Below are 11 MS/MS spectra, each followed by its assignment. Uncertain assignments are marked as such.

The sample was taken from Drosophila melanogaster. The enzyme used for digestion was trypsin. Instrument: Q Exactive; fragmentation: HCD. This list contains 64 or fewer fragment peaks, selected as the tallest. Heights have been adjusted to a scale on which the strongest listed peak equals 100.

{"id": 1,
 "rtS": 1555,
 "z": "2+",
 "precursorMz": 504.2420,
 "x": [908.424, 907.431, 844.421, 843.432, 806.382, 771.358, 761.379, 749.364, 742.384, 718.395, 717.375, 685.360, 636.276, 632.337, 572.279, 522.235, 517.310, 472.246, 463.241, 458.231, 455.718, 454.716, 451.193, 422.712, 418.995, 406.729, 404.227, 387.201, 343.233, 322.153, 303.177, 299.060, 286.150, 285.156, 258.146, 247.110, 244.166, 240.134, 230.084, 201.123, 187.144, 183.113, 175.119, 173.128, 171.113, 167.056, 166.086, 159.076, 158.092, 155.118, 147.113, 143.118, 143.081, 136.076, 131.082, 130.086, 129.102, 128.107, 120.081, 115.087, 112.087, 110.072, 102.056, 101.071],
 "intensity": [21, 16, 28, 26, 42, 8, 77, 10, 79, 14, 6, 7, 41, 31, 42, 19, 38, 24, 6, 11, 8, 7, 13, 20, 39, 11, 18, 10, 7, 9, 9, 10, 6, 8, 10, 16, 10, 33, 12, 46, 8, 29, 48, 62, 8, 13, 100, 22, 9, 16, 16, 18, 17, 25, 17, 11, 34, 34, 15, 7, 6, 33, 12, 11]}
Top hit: VM[Oxidation]EDLTQR (90%)
Mods: oxidation on M2 | Error: -5.8 ppm | Backbone bonds with an ion: 7 of 7 | Protein match: Exosome complex component 10 homolog (Rrp6, Q9VFF3) | Taxon: Drosophila melanogaster | Neutral mass: 1006.469 Da
Explained peaks: 101.071 (imm. Q); 102.056 (imm. E); 112.087 (imm. R-NH3); 158.092 (y1-NH3); 175.119 (y1); 183.113 (b2-CH4SO); 247.110 (b2); 286.150 (y2-NH3); 303.177 (y2); 387.201 (y3-NH3); 404.227 (y3); 422.712 (y7-CH4SO++); 454.716 (y7++); 472.246 (precursor-CH4SO++); 517.310 (y4); 632.337 (y5); 761.379 (y6); 844.421 (y7-CH4SO); 908.424 (y7)

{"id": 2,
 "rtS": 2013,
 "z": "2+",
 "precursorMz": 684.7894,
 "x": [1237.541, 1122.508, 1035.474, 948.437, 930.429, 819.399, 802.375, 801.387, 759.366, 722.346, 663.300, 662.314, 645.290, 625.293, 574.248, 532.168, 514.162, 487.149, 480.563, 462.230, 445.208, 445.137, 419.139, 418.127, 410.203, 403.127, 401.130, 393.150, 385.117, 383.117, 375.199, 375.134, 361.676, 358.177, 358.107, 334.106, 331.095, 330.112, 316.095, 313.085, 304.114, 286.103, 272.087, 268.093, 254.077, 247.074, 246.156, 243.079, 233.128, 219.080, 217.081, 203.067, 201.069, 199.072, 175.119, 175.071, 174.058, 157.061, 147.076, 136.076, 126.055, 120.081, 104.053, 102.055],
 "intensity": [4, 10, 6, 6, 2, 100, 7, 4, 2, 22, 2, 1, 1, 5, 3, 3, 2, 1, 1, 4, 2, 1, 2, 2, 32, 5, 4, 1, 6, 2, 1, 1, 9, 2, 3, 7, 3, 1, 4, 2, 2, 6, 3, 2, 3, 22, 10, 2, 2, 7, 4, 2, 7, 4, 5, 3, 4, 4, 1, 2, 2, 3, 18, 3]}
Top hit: MDSSEPPYSEAR (99%)
Mods: none | Error: -1.5 ppm | Backbone bonds with an ion: 11 of 11 | Protein match: Elongation factor 1-alpha 1 (eEF1alpha1, P08736) | Taxon: Drosophila melanogaster | Neutral mass: 1367.564 Da
Explained peaks: 102.055 (imm. E); 104.053 (imm. M); 136.076 (imm. Y); 147.076 (int SS-CO); 157.061 (int SS-H2O); 175.071 (int SS); 175.119 (y1); 199.072 (int SE-H2O); 203.067 (int DS); 217.081 (int SE); 219.080 (a2); 246.156 (y2); 247.074 (b2); 286.103 (int SSE-H2O); 304.114 (int SSE); 316.095 (b3-H2O); 334.106 (b3); 358.177 (int PPY); 361.676 (y6++); 375.199 (y3); 403.127 (b4-H2O); 410.203 (y7++); 419.139 (int DSSE); 445.208 (y4-NH3); 462.230 (y4); 532.168 (b5-H2O); 574.248 (int PPYSE); 625.293 (y5); 645.290 (int PPYSEA); 722.346 (y6); 801.387 (y7-H2O); 802.375 (y7-NH3); 819.399 (y7); 930.429 (y8-H2O); 948.437 (y8); 1035.474 (y9); 1122.508 (y10); 1237.541 (y11)

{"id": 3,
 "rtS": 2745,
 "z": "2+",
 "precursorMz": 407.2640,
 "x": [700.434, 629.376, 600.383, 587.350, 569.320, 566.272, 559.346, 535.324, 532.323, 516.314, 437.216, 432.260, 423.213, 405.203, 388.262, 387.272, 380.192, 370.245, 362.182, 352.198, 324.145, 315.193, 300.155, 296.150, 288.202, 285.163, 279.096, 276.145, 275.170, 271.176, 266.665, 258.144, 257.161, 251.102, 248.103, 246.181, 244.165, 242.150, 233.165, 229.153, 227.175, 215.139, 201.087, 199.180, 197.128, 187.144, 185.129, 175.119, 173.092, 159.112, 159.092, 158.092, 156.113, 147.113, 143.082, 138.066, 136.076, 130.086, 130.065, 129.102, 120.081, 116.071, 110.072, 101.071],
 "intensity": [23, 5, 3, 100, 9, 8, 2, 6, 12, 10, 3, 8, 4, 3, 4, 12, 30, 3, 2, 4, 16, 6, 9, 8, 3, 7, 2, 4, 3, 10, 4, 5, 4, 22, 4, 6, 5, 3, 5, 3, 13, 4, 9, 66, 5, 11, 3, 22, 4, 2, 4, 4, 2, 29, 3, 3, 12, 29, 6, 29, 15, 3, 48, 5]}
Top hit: IIAEVLR (99%)
Mods: none | Error: +1.8 ppm | Backbone bonds with an ion: 6 of 6 | Protein match: Centrosome-associated zinc finger protein Cp190 (Cp190, Q24478) | Taxon: Drosophila melanogaster | Neutral mass: 812.513 Da
Explained peaks: 158.092 (y1-NH3); 175.119 (y1); 199.180 (a2); 227.175 (b2); 271.176 (y2-NH3); 288.202 (y2); 300.155 (int AEV); 370.245 (y3-NH3); 387.272 (y3); 516.314 (y4); 587.350 (y5); 700.434 (y6)

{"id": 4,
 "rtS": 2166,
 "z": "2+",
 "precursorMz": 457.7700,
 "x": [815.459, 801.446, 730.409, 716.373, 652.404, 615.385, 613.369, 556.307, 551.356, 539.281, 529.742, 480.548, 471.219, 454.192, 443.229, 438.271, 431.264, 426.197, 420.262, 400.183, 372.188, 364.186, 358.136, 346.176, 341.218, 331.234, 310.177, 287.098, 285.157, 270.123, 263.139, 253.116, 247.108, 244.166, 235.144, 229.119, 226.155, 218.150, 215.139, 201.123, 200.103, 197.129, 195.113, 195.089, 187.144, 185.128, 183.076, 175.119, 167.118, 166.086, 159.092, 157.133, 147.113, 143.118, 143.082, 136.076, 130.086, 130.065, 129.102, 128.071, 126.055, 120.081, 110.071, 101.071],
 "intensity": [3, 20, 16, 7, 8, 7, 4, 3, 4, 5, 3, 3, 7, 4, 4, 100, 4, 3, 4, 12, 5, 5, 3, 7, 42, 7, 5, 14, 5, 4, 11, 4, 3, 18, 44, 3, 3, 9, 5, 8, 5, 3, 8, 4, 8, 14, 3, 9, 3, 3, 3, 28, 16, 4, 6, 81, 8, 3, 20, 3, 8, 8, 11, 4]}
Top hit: IADGNLIAK (99%)
Mods: none | Error: +2.4 ppm | Backbone bonds with an ion: 7 of 8 | Protein match: Protein BUD31 homolog (l(1)10Bb, O97454) | Taxon: Drosophila melanogaster | Neutral mass: 913.525 Da
Explained peaks: 129.102 (y1-H2O); 130.086 (y1-NH3); 147.113 (y1); 157.133 (a2); 167.118 (b2-H2O); 185.128 (b2); 201.123 (y2-NH3); 218.150 (y2); 285.157 (int GNL); 287.098 (int DGN); 331.234 (y3); 341.218 (int NLI); 358.136 (int ADGN); 400.183 (int DGNL); 454.192 (b5-NH3); 471.219 (b5); 615.385 (y6); 730.409 (y7); 801.446 (y8)

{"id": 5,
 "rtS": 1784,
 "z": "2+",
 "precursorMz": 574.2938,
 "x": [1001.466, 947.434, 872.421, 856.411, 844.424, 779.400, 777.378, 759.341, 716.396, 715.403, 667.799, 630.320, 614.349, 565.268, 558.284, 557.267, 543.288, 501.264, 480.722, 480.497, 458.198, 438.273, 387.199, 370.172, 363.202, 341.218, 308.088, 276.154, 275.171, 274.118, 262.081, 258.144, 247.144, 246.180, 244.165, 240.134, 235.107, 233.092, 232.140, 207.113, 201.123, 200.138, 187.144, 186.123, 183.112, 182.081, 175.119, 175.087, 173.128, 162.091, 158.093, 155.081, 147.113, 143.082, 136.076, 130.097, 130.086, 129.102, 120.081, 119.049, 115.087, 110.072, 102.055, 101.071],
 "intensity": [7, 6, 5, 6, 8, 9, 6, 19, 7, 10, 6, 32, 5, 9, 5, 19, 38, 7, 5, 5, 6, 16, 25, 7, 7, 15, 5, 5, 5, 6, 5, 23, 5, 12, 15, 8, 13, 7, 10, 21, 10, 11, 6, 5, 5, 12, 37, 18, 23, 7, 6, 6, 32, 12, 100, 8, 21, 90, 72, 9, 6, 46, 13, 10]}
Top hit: KYYAAFEQK (70%)
Neutral mass: 1146.573 Da
Explained peaks: 101.071 (imm. Q); 102.055 (imm. E); 120.081 (imm. F); 129.102 (y1-H2O); 130.086 (y1-NH3); 136.076 (imm. Y); 147.113 (y1); 258.144 (y2-NH3); 275.171 (y2); 856.411 (y7); 1001.466 (b8)

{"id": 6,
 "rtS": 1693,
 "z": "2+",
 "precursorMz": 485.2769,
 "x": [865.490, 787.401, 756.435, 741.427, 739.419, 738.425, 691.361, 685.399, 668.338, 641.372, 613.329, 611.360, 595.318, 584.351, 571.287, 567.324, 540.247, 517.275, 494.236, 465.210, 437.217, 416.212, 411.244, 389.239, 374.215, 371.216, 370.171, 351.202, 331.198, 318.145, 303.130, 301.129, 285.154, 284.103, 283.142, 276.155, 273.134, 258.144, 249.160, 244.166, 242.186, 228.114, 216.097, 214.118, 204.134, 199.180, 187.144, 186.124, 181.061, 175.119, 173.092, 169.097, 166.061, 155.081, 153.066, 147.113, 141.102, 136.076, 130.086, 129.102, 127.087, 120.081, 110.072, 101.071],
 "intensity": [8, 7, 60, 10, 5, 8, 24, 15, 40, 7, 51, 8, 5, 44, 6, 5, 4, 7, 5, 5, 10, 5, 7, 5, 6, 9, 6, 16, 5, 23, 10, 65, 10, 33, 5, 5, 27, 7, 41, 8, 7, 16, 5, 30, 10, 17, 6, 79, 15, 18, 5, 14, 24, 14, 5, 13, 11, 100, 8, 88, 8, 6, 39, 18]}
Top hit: NVATPIAQR (99%)
Mods: none | Error: -1.1 ppm | Backbone bonds with an ion: 5 of 8 | Protein match: Centrosome-associated zinc finger protein Cp190 (Cp190, Q24478) | Taxon: Drosophila melanogaster | Neutral mass: 968.539 Da
Explained peaks: 101.071 (imm. Q); 175.119 (y1); 186.124 (a2); 214.118 (b2); 285.154 (b3); 374.215 (y3); 567.324 (y5-NH3); 584.351 (y5); 685.399 (y6); 738.425 (y7-H2O); 756.435 (y7)

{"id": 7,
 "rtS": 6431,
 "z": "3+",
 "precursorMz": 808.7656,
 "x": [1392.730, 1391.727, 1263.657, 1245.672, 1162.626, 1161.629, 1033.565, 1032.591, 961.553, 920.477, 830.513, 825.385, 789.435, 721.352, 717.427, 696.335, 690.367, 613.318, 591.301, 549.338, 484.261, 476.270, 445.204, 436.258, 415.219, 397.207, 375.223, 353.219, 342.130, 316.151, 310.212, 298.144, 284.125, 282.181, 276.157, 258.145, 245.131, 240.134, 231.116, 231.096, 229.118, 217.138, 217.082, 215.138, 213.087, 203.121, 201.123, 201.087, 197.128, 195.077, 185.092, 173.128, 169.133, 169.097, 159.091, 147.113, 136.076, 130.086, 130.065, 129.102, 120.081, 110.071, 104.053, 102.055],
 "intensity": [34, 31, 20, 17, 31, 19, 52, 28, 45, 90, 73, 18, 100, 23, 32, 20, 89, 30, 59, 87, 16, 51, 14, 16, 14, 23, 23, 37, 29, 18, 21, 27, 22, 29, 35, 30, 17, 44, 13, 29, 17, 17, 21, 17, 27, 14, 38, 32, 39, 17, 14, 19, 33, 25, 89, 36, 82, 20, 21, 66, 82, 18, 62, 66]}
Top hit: [Gln->pyro-Glu]-QKPVLPALMAETELMVVDTVEK (99%)
Mods: cyclisation to pyroglutamate on the N-terminus | Error: +2.4 ppm | Backbone bonds with an ion: 18 of 21 | Protein match: Exosome complex component 10 homolog (Rrp6, Q9VFF3) | Taxon: Drosophila melanogaster | Neutral mass: 2423.275 Da
Explained peaks: 102.055 (imm. E); 104.053 (imm. M); 129.102 (y1-H2O); 130.086 (y1-NH3); 147.113 (y1); 169.097 (b3++); 169.133 (int PV-CO); 173.128 (int TV-CO); 197.128 (int PV); 201.087 (int AE); 201.123 (int TV); 203.121 (int MV-CO); 213.087 (int ET-H2O); 217.082 (int DT); 217.138 (int LM-CO); 229.118 (int VE); 231.096 (int ET); 231.116 (int MV); 240.134 (b2); 245.131 (int LM); 258.145 (y2-H2O); 276.157 (y2); 282.181 (int LPA); 310.212 (int PVL); 316.151 (int VDT); 375.223 (y3); 415.219 (int VVDT); 436.258 (b4); 476.270 (y4); 484.261 (int PALMA); 549.338 (b5); 591.301 (y5); 690.367 (y6); 717.427 (b7); 789.435 (y7); 830.513 (b8); 920.477 (y8); 961.553 (b9); 1032.591 (b10); 1033.565 (y9); 1161.629 (b11); 1245.672 (b12-NH3); 1263.657 (y11); 1391.727 (b13); 1392.730 (b13 13C)

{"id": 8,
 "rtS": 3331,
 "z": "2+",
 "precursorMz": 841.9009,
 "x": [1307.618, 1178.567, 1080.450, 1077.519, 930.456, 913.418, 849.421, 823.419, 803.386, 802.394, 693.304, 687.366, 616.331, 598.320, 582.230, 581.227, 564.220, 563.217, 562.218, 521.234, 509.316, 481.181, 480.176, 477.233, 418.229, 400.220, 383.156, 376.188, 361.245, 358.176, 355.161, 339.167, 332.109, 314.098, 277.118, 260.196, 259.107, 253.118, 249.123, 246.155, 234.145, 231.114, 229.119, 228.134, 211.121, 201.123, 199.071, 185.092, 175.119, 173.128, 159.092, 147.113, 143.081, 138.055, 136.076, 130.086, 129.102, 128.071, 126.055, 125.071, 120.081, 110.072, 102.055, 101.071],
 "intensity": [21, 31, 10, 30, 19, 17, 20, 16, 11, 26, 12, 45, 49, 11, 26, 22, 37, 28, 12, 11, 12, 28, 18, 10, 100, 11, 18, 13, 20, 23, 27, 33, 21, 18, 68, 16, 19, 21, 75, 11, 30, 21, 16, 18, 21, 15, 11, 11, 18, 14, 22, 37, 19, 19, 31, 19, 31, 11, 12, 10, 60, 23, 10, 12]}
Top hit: EFVETFQDAPTPSSK (99%)
Mods: none | Error: +2.2 ppm | Backbone bonds with an ion: 11 of 14 | Protein match: LD23810p (CG9346, Q7K0X5) | Taxon: Drosophila melanogaster | Neutral mass: 1681.787 Da
Explained peaks: 101.071 (imm. Q); 102.055 (a1); 120.081 (imm. F); 129.102 (y1-H2O); 130.086 (y1-NH3); 147.113 (y1); 185.092 (int PS); 201.123 (int VE-CO); 229.119 (int VE); 234.145 (y2); 249.123 (a2); 259.107 (b2-H2O); 277.118 (b2); 358.176 (b3-H2O); 376.188 (b3); 400.220 (y4-H2O); 418.229 (y4); 477.233 (int FVET); 598.320 (y6-H2O); 616.331 (y6); 687.366 (y7); 802.394 (y8); 913.418 (y9-NH3); 930.456 (y9); 1077.519 (y10); 1178.567 (y11); 1307.618 (y12)

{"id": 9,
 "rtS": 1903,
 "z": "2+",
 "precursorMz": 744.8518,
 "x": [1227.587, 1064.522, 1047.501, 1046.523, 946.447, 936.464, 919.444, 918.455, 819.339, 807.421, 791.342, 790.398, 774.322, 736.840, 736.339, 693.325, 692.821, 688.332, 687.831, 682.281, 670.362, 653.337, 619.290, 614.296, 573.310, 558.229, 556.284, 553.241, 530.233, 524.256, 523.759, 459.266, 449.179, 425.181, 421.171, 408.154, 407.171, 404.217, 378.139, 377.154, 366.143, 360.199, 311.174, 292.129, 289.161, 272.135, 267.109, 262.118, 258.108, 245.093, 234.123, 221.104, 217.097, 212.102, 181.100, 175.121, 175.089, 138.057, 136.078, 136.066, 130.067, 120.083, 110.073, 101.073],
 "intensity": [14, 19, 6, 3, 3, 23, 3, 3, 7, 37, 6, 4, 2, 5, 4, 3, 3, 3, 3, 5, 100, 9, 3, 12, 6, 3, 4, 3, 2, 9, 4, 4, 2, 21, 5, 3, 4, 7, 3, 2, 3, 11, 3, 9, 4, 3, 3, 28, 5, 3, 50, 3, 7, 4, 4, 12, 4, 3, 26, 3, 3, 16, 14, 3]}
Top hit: NFYQEHPNVANR (99%)
Mods: none | Error: -1.0 ppm | Backbone bonds with an ion: 11 of 11 | Protein match: ATP-dependent RNA helicase p62 (Rm62, P19109) | Taxon: Drosophila melanogaster | Neutral mass: 1487.689 Da
Explained peaks: 110.073 (imm. H); 120.083 (imm. F); 136.078 (imm. Y); 175.121 (y1); 212.102 (int PN); 234.123 (a2); 245.093 (b2-NH3); 258.108 (int QE); 262.118 (b2); 267.109 (int EH); 272.135 (y2-NH3); 289.161 (y2); 292.129 (int YQ); 360.199 (y3); 404.217 (y7++); 407.171 (b3-H2O); 408.154 (b3-NH3); 421.171 (int YQE); 425.181 (b3); 459.266 (y4); 523.759 (y9-H2O++); 524.256 (y9-NH3++); 553.241 (b4); 556.284 (y5-NH3); 558.229 (int YQEH); 573.310 (y5); 614.296 (y10++); 653.337 (y6-NH3); 670.362 (y6); 682.281 (b5); 687.831 (y11++); 688.332 (y11++ 13C); 736.339 (precursor-NH3++); 736.840 (precursor-NH3++ 13C); 790.398 (y7-NH3); 791.342 (a6); 807.421 (y7); 819.339 (b6); 918.455 (y8-H2O); 919.444 (y8-NH3); 936.464 (y8); 1047.501 (y9-NH3); 1064.522 (y9); 1227.587 (y10)

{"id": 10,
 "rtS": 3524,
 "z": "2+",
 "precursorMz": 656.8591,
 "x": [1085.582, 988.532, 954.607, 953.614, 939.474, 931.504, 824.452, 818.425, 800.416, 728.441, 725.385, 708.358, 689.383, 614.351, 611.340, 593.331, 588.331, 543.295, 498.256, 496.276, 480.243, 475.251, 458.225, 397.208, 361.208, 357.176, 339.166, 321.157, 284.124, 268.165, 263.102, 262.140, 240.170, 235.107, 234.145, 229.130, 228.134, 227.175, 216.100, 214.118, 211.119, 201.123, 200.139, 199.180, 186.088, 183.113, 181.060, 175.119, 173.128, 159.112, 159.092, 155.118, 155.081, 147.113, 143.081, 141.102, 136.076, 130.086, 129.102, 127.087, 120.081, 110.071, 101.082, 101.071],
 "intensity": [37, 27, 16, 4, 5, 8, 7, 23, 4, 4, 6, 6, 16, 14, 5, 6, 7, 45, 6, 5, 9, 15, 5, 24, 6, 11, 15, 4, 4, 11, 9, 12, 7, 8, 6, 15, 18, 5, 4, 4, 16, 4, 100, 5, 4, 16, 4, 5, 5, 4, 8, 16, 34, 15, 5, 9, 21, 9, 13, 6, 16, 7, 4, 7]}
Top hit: NIPGIETINVDK (99%)
Mods: none | Error: +0.2 ppm | Backbone bonds with an ion: 10 of 11 | Protein match: Large ribosomal subunit protein uL4 (RpL4, P09180) | Taxon: Drosophila melanogaster | Neutral mass: 1311.704 Da
Explained peaks: 127.087 (int PG-CO); 129.102 (y1-H2O); 130.086 (y1-NH3); 147.113 (y1); 155.081 (int PG); 200.139 (a2); 214.118 (int NV); 228.134 (b2); 262.140 (y2); 268.165 (int IPG); 361.208 (y3); 397.208 (int PGIE); 458.225 (y4-NH3); 475.251 (y4); 498.256 (int PGIET); 543.295 (y10++); 588.331 (y5); 611.340 (int PGIETI); 689.383 (y6); 708.358 (b7-NH3); 725.385 (b7); 800.416 (y7-H2O); 818.425 (y7); 931.504 (y8); 988.532 (y9); 1085.582 (y10)

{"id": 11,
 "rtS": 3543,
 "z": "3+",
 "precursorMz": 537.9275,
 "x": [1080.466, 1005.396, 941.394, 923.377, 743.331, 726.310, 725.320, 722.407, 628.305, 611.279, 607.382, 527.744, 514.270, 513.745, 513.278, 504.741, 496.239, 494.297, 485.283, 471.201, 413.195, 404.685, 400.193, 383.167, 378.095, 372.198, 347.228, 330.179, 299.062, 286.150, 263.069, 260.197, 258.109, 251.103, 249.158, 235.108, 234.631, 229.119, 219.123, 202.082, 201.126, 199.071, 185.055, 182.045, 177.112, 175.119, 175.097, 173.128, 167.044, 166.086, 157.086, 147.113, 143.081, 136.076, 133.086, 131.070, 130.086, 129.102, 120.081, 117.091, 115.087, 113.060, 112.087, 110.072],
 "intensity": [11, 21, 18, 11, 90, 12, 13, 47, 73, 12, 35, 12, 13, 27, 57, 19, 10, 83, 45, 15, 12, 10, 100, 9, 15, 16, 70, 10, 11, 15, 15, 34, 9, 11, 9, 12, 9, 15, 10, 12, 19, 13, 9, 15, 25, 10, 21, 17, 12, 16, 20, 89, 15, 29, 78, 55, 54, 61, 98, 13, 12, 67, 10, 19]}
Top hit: RENLDDM[Oxidation]DLFSLK (99%)
Mods: oxidation on M7 | Error: -0.2 ppm | Backbone bonds with an ion: 11 of 12 | Protein match: Protein panoramix (Panx, Q9W2H9) | Taxon: Drosophila melanogaster | Neutral mass: 1610.761 Da
Explained peaks: 112.087 (imm. R-NH3); 120.081 (imm. F); 129.102 (y1-H2O); 130.086 (y1-NH3); 147.113 (y1); 229.119 (int LD); 235.108 (int FS); 260.197 (y2); 263.069 (int DM[Oxidation]); 286.150 (b2); 347.228 (y3); 372.198 (a3); 378.095 (int DDM[Oxidation]); 383.167 (b3-NH3); 400.193 (b3); 485.283 (a4); 494.297 (y4); 513.278 (b4); 607.382 (y5); 611.279 (b5-NH3); 628.305 (b5); 722.407 (y6); 725.320 (b6-H2O); 726.310 (b6-NH3); 743.331 (b6); 941.394 (b8-CH4SO); 1005.396 (b8)